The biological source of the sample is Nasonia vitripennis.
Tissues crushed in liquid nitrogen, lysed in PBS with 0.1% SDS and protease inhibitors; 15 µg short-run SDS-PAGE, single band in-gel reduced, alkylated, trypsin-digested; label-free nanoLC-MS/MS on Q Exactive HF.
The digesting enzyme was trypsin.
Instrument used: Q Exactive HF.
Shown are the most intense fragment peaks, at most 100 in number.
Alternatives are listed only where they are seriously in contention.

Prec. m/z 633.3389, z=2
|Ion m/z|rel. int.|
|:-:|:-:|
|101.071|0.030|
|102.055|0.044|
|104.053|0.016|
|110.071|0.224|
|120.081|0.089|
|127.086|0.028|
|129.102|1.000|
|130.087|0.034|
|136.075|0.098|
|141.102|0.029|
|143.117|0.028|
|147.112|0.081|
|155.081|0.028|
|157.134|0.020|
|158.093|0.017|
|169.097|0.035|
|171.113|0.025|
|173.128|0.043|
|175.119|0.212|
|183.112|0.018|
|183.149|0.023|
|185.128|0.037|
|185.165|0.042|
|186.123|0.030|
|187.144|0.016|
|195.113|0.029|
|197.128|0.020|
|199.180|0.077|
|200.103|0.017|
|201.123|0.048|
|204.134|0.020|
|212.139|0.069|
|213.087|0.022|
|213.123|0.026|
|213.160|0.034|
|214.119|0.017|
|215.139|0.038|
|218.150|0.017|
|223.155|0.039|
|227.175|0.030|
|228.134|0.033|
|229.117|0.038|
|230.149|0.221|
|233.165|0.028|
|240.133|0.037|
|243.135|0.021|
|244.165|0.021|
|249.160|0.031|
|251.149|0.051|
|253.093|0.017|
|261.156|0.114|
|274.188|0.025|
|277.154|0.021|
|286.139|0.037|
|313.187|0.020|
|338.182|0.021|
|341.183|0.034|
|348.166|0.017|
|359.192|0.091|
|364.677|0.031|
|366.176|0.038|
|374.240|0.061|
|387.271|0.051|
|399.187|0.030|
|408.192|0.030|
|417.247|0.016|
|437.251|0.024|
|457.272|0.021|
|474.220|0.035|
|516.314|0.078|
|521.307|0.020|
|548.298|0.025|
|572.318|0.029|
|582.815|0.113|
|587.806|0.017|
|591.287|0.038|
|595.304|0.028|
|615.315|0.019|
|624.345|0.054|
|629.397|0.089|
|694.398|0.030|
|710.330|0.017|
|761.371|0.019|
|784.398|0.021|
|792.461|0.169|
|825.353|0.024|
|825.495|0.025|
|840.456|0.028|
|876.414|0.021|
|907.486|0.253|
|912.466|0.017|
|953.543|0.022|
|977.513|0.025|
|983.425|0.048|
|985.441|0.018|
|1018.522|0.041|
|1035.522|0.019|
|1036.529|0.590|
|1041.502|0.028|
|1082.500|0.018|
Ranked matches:
1. TKEDYIELVR, 0.99
Modified residues: none
Bond coverage: 9 of 9
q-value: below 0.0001
Precursor neutral mass: 1264.663 Da
Identified fragments:
- immonium E, 102.055
- immonium Y, 136.075
- y1-NH3, 158.093
- y1, 175.119
- b2-H2O, 212.139
- b2-NH3, 213.123
- b2, 230.149
- y2, 274.188
- b3-H2O, 341.183
- b3, 359.192
- y3, 387.271
- b4, 474.220
- y4, 516.314
- y9^2+, 582.815
- y5, 629.397
- y6, 792.461
- y7, 907.486
- y8-H2O, 1018.522
- y8, 1036.529